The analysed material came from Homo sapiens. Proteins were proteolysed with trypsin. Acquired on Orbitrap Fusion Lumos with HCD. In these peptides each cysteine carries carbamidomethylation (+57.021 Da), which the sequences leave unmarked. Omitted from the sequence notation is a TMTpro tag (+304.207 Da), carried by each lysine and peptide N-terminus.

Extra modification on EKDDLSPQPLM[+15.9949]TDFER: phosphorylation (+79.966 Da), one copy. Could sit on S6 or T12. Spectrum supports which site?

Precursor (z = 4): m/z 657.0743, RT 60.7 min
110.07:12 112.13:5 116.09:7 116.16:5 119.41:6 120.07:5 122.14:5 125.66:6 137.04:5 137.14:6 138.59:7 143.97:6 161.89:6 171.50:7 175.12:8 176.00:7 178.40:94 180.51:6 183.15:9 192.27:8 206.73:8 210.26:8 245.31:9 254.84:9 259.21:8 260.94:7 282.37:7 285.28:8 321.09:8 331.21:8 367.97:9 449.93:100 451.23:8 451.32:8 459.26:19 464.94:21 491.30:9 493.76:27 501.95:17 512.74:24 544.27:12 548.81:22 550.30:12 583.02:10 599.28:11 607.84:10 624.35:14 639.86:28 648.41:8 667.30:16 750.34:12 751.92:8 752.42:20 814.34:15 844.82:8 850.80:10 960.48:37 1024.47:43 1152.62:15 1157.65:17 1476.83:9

The site of modification is S6; the peptide is EKDDLS[+79.9663]PQPLM[+15.9949]TDFER. Ion(s) y8^2 at 512.74, y5 at 667.30 and y8 at 1024.47: match for S6, no match for T12.

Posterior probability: 0.99
Assignments: 175.12: y1, 451.23: y3, 667.30: y5, 814.34: y6, 1024.47: y8, 512.74: y8^2, 491.30: b3^2, 548.81: b4^2, 750.34: y6-CH4SO, 960.48: y8-CH4SO, 639.86: b6-H3PO4^2, 752.42: b8-H3PO4^2